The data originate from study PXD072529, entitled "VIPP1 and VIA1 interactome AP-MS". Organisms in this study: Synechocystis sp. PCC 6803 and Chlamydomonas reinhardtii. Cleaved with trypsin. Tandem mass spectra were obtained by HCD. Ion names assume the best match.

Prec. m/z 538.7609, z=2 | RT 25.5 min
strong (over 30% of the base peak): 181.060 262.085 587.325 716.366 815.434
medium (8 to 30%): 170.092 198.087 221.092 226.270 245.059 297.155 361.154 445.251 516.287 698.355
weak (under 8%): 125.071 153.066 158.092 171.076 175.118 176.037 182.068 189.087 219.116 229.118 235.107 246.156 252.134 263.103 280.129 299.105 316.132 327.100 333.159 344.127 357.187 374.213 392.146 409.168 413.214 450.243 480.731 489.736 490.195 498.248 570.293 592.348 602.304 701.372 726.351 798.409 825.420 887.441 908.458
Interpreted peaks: y1 = 175.12, y2 = 246.16, y3 = 374.21, y4 = 445.25, y5 = 516.29, y6 = 587.33, y7 = 716.37, y8 = 815.43, b2 = 262.09, b3 = 361.15, b4 = 490.20, y1-NH3 = 158.09, y3-NH3 = 357.19, y6-NH3 = 570.29, y7-H2O = 698.36, y8-NH3 = 798.41, b2-CH4SO = 198.09, b2-NH3 = 245.06, b3-CH4SO = 297.16, b3-NH3 = 344.13, a3 = 333.16, internal-VE = 229.12
Putative peptide: NM(ox)VEAAAQAR
Est. probability: 99%
Modified residues: oxidation on M2
Calculated monoisotopic mass: 1075.5080 Da
Precursor error: -0.7 ppm
Matched intensity: 71%
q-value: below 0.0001